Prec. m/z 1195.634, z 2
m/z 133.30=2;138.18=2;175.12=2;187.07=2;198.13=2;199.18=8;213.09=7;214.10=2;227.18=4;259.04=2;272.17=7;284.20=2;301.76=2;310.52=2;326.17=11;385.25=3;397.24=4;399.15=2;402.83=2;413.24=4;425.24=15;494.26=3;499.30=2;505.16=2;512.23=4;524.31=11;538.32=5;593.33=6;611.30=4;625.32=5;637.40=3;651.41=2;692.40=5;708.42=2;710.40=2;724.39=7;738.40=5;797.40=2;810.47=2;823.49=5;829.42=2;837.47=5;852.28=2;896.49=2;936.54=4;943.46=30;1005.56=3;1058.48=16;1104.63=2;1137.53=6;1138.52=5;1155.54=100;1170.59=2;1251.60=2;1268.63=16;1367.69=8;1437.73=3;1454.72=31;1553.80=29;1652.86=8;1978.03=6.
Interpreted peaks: 175.12 = y_1, 272.17 = y_2, 499.30 = y_4, 829.42 = y_7, 943.46 = y_8, 1058.48 = y_9, 1155.54 = y_10, 1268.63 = y_11, 1367.69 = y_12, 1454.72 = y_13, 1553.80 = y_14, 1652.86 = y_15, 1978.03 = y_18, 227.18 = b_2, 284.20 = b_3, 413.24 = b_4, 625.32 = b_6, 738.40 = b_7, 837.47 = b_8, 936.54 = b_9, 1137.53 = y_10-H2O, 1138.52 = y_10-NH3, 1251.60 = y_11-NH3, 1005.56 = b_10-H2O, 1104.63 = b_11-H2O, 199.18 = a_2, 385.25 = a_4, 187.07 = internal-GE, 213.09 = internal-PD, 326.17 = internal-PDL, 397.24 = internal-SVIP, 399.15 = internal-GEPD, 425.24 = internal-PDLV, 524.31 = internal-PDLVV
Candidate: LIGEPDLVVSVIPN[+0.9840]NSNENIPR (probable)
Chemical formula: C104H172N28O36
Cleavages seen: 16 of 21
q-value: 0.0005
Protein: RecQ-mediated genome instability protein 1 (RMI1, Q9H9A7)
Protein positions: 210-231
Organism: Homo sapiens
Neutral mass: 2389.253 Da
Order not shown by the fragments: P5-D6, S16-E18, N19-I20

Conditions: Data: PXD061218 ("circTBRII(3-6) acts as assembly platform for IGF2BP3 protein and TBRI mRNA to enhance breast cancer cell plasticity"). The sample was taken from Homo sapiens. Proteins were proteolysed with trypsin. These are HCD spectra acquired on Orbitrap Exploris 480.